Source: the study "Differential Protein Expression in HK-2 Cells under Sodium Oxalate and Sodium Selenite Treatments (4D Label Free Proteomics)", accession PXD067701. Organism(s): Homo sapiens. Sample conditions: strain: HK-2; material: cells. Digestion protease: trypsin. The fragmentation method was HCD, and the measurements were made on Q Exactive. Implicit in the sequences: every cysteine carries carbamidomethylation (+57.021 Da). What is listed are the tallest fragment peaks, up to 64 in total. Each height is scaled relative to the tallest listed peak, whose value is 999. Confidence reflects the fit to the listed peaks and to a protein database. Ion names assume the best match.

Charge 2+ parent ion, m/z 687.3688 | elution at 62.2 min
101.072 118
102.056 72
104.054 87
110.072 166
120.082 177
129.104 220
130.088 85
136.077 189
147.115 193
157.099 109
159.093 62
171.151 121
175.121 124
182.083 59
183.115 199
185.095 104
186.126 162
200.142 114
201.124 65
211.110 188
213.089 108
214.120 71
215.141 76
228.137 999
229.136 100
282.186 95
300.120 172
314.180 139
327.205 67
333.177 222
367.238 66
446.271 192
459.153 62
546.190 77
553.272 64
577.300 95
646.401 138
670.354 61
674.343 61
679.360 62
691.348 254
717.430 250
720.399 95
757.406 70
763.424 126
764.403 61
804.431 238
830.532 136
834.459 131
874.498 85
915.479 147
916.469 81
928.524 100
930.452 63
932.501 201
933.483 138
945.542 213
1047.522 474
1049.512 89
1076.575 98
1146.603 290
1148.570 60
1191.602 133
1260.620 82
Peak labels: y1 at 147.115; y3 at 333.177; y4 at 446.271; y5 at 577.300; y6 at 691.348; y7 at 804.431; y8 at 932.501; y9 at 1047.522; y10 at 1146.603; y11 at 1260.620; b2 at 228.137; b3 at 327.205; y1-H2O at 129.104; y1-NH3 at 130.088; y8-NH3 at 915.479; b2-NH3 at 211.110; b5-NH3 at 553.272; a2 at 200.142; imm. Q at 101.072; imm. E at 102.056; imm. M at 104.054
Proposed peptide: LNVDQLNMLGEK, probability 0.99
Modified residues: none; Theoretical neutral mass: 1372.7021 Da; Precursor error: +15.3 ppm; Intensity explained: 48%; Backbone bonds with an ion: 10 of 11; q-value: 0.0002; From protein: Signal transducer and activator of transcription 1-alpha/beta (STAT1, P42224); Protein positions: 514-525; Observed mass: 1372.723 Da